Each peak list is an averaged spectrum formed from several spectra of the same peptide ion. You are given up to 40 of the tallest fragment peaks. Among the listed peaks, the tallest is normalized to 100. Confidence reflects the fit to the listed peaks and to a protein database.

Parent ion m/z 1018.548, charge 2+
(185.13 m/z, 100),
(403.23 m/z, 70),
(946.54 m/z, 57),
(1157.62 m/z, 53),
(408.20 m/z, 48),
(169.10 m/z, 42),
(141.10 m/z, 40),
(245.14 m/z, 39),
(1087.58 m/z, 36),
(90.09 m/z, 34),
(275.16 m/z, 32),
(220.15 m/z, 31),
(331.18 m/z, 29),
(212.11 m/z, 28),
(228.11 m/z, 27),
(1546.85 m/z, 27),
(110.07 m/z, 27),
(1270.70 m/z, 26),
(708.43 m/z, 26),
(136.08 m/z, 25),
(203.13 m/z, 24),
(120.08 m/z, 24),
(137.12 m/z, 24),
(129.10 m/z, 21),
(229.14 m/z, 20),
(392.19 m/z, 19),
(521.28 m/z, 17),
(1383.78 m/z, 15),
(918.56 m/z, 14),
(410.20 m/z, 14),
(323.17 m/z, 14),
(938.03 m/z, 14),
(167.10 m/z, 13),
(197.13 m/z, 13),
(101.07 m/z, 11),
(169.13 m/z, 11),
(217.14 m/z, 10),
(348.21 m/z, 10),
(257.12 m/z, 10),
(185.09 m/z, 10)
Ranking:
  MK(prop)QYLIAPSILSADFAR(prop)	possible, 60%
  FRQSLGGLIEAYEAVARR	unlikely, 15%
Labelled peaks (first sequence):
136.08 immonium Y
120.08 immonium F
1383.78 b12-H2O
101.07 immonium Q

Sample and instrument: The analysed material came from Escherichia coli. For these spectra the fragmentation method was HCD.